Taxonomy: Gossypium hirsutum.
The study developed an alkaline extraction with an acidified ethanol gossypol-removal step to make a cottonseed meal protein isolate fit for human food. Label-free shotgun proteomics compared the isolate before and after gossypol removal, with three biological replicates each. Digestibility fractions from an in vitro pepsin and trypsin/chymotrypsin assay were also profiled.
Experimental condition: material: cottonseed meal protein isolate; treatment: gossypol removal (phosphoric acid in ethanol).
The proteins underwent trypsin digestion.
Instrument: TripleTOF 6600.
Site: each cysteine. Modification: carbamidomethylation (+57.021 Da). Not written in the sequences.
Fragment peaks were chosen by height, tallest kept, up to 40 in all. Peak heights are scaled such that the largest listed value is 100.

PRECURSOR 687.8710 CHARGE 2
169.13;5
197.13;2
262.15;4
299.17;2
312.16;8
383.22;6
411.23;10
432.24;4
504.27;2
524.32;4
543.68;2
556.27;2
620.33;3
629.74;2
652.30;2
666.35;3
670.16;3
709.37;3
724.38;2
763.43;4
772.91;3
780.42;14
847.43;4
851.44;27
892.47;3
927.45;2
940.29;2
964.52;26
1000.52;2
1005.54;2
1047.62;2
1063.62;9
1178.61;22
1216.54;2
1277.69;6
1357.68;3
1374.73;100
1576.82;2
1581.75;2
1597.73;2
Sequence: PVDVLANSFGISR 99%
Formula: C61H99N17O19
Explained intensity: 71%
Cleavages seen: 8 of 12
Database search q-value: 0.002
Residues whose order the peaks leave open: A6-N7, S8-G10, S12-R13
Assignments: 197.13 b2; 262.15 y2; 312.16 b3; 411.23 b4; 524.32 b5; 666.35 y6; 709.37 b7; 851.44 y8; 964.52 y9; 1000.52 b10; 1178.61 y11; 1277.69 y12; 1374.73 prec